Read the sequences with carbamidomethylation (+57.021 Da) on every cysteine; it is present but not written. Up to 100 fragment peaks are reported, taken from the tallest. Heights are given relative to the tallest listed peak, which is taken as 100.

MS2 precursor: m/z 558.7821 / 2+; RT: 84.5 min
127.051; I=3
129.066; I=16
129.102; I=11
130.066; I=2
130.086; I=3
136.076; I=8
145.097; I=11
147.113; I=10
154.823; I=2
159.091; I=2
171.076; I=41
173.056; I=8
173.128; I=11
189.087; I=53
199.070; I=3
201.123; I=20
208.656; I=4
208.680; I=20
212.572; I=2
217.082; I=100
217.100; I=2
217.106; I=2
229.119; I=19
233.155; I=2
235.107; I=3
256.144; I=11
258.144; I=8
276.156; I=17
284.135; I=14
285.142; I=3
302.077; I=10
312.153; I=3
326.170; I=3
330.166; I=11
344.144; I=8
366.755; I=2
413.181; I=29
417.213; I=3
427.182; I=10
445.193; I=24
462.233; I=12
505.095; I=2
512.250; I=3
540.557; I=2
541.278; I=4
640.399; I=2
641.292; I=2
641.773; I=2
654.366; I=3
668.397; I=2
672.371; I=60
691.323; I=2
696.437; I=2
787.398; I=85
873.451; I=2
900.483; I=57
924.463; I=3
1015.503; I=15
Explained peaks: 147.113 = y1, 276.156 = y2, 462.233 = y3, 672.371 = y5, 787.398 = y6, 900.483 = y7, 1015.503 = y8, 217.082 = b2, 330.166 = b3, 445.193 = b4, 129.102 = y1-H2O, 130.086 = y1-NH3, 258.144 = y2-H2O, 541.278 = y4-H2O, 654.366 = y5-H2O, 199.070 = b2-H2O, 312.153 = b3-H2O, 427.182 = b4-H2O, 189.087 = a2, 201.123 = internal DI-CO, 229.119 = internal DI, 326.170 = internal DLP, 344.144 = internal DID, 413.181 = internal PWE, 512.250 = internal DLPW, 159.091 = Imm-W
Top candidate: TDIDLPWEK (confident)
Formula: C51H77N11O17; Calculated mass: 1115.5499 Da; Matched intensity: 74%; Cleavages seen: 7 of 8; Protein: S-adenosylmethionine synthase (metK, A0A3Q8CXU8); Species: Liquorilactobacillus hordei; Observed mass: 1115.550 Da

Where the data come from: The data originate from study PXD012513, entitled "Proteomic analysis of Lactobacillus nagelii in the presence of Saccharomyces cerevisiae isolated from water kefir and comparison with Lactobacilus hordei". Label-free proteomics of water kefir lactic acid bacteria (Lactobacillus nagelii and Lactobacillus hordei) grown alone or in co-culture with Saccharomyces cerevisiae, to predict metabolic exchange between bacteria and yeast. Cultures were grown in water kefir medium for 10 h in triplicate; this dataset holds a single-culture L. hordei run. Protein digestion was performed with trypsin. Setup: Q Exactive HF, HCD.